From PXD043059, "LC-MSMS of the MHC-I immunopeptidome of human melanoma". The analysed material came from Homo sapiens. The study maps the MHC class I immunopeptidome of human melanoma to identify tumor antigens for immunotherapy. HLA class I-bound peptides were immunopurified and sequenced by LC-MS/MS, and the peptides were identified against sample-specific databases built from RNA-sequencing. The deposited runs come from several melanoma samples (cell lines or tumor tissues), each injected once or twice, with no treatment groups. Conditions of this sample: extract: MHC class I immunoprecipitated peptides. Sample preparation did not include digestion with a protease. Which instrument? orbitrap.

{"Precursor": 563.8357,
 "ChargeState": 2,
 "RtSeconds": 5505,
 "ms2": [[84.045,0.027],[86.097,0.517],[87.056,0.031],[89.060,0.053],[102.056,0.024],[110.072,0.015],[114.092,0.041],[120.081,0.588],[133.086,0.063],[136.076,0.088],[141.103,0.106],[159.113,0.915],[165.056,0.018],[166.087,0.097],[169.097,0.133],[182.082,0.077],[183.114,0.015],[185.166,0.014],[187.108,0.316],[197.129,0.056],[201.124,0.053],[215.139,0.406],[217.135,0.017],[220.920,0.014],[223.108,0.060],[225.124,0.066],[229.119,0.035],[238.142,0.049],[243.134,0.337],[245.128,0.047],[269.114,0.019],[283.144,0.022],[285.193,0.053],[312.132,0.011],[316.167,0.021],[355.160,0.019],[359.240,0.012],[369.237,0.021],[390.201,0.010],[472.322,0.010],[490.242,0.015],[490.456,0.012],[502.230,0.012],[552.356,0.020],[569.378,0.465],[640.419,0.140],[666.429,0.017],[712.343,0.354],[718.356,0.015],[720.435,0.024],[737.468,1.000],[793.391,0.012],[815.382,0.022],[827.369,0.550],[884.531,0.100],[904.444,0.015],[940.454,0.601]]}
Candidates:
1. ELFPAPILRA: 99%
PTMs: none | Molecular formula: C54H87N13O13 | Calculated monoisotopic mass: 1125.6546 Da | Precursor mass error: +2.0 ppm | Explained intensity: 53% | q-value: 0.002 | Source protein: Fc receptor-like A (FCRLA, Q7L513) | Protein positions: 167-176 | Taxon: Homo sapiens | Measured neutral mass: 1125.657 Da
Marked peaks:
ion	m/z
y7	737.468
immonium F	120.081
immonium L/I	86.097
y5	569.378
a2	215.139
b2	243.134
y6	640.419
PA internal	169.097
PA-CO internal	141.103
y8	884.531
b2-H2O	225.124
y5++	285.193
FP internal	245.128
immonium E-H2O	84.045
a1	102.056
y7-NH3	720.435
FPA internal	316.167
y7++	369.237
y5-NH3	552.356
FP-CO internal	217.135
y3	359.240
y4	472.322
b3	390.201